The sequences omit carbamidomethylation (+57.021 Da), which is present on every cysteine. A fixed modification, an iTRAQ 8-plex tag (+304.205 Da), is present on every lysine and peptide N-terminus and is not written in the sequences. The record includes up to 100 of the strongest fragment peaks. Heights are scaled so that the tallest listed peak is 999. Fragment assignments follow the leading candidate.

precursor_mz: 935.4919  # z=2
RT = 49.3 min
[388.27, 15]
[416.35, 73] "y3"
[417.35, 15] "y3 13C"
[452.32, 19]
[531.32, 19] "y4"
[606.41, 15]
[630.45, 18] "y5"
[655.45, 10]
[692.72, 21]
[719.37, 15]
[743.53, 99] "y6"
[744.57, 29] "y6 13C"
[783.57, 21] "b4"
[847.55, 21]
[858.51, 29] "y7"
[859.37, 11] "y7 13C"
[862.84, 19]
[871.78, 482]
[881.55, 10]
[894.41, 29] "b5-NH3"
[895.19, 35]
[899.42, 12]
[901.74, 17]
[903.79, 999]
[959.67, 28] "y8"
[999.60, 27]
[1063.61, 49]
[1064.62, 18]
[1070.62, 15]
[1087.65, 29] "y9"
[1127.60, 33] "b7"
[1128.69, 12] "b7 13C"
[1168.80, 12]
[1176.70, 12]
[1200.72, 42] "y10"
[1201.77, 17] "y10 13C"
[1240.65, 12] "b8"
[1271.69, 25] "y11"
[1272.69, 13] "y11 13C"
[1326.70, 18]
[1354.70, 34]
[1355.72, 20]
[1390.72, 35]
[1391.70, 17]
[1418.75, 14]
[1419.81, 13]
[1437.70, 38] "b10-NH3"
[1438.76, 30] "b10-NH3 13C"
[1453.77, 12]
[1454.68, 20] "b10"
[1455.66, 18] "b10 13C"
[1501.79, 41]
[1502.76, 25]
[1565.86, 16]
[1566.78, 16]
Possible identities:
* M(+15.99)M(+15.99)ALQTDIVDLQR, confident, 99%
Mods: oxidation on M1 and oxidation on M2
Molecular formula: C71[13C]7H136N21[15N]O26S2
Share of listed intensity explained: 24%
Bond coverage: 9 of 12
Measured neutral mass: 1868.969 Da
Residues whose order the peaks leave open: M1-M2, L11-R13

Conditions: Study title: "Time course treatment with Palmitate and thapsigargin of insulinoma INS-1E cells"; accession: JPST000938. The sample under study is from Rattus rattus. Sample details: material: INS-1E insulinoma cells; strain: INS-1E. Enzyme: trypsin. Acquired on LTQ Orbitrap Velos with CID. The fragment scans are low resolution (about ±0.5 m/z).